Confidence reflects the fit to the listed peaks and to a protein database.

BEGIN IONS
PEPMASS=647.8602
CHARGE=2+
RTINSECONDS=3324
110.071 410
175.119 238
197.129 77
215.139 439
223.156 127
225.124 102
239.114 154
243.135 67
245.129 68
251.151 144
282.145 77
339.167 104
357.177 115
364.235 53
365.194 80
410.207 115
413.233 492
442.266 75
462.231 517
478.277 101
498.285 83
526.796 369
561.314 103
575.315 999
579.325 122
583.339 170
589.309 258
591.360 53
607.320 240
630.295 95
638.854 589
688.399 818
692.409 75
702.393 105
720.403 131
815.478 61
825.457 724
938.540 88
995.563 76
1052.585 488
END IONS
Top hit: ELGGLHIIGTER
Assignment confidence: confident, 99%
Modified residues: none
Chemical formula: C56H95N17O18
Intensity explained: 91%
Protein: Protein translocase subunit SecA (secA, A0A857DLM9)
Organism: Dehalobacter restrictus
Stretches of unproven order: G9-E11
What each peak is:
575.32: y5
688.40: y6
825.46: y7
638.85: precursor-H2O++
462.23: y4
413.23: y7++
1052.59: y10
215.14: a2
110.07: imm(H)
526.80: y10++
589.31: b6-H2O
607.32: b6
175.12: y1
583.34: y11++
251.15: internal LH
720.40: b7
223.16: internal LH-CO
579.33: a6
357.18: b4
702.39: b7-H2O
339.17: b4-H2O
225.12: b2-H2O
938.54: y8
498.29: y9++
365.19: internal GGLH
282.15: b3-H2O
995.56: y9
692.41: a7
243.14: b2
815.48: b8-H2O
364.24: internal LHI

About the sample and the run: Origin (species): Dehalobacter restrictus. Proteins were cut into peptides with trypsin. The instrument was Orbitrap Exploris 480, and the fragmentation method was HCD.